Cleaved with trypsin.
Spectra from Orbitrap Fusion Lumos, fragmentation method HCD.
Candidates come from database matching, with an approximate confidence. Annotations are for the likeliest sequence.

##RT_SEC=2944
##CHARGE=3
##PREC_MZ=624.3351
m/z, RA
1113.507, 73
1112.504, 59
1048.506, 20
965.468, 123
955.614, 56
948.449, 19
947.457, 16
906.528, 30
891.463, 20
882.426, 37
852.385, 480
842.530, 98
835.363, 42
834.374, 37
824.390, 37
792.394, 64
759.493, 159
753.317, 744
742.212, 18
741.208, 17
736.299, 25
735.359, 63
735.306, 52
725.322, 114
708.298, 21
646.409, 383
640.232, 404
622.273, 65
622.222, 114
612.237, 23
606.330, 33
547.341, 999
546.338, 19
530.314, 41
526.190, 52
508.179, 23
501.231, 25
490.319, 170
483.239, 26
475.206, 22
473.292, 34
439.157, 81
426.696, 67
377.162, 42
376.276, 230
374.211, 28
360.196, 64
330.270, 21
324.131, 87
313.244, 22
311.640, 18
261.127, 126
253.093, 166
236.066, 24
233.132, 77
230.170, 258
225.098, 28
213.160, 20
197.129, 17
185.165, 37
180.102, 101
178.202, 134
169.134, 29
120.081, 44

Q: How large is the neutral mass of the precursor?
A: Neutral mass: 1869.983 Da; formula: (m/z − 1.00728) × 3.

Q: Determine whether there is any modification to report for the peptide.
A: Yes: oxidation on M10 and a TMT 6/10/11-plex tag on K15.

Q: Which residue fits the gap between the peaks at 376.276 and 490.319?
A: For a gap of 114.043, the match is asparagine (N), with residue mass 114.043.

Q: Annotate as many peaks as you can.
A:
int. IV-CO 185.17
int. IV 213.16
a2 225.10
tag ion 230.17
int. IM[Oxidation]-CO 233.13
b2 253.09
int. IM[Oxidation] 261.13
b3 324.13
int. VIM[Oxidation] 360.20
int. IM[Oxidation]L 374.21
y1 376.28
b7++ 377.16
b8++ 426.70
b4 439.16
y2-NH3 473.29
b9++ 483.24
y2 490.32
b5-H2O 508.18
b5 526.19
y3-NH3 530.31
y3 547.34
a6 612.24
b6-H2O 622.22
b6 640.23
y4 646.41
a7 725.32
b7-H2O 735.31
b7 753.32
y5 759.49
a8 824.39
b8-H2O 834.37
b8-NH3 835.36
y6-CH4SO 842.53
b8 852.39
y6 906.53
b9-H2O 947.46
b9-NH3 948.45
y7-CH4SO 955.61
b9 965.47
b10-CH4SO 1048.51
b10 1112.50
b10 isotope 1113.51

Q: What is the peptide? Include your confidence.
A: DHADSNIVIM[Oxidation]LVGNK[TMT6plex] (prob. 99%)

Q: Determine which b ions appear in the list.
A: b2, b3, b4, b5, b6, b7, b8, b9 and b10.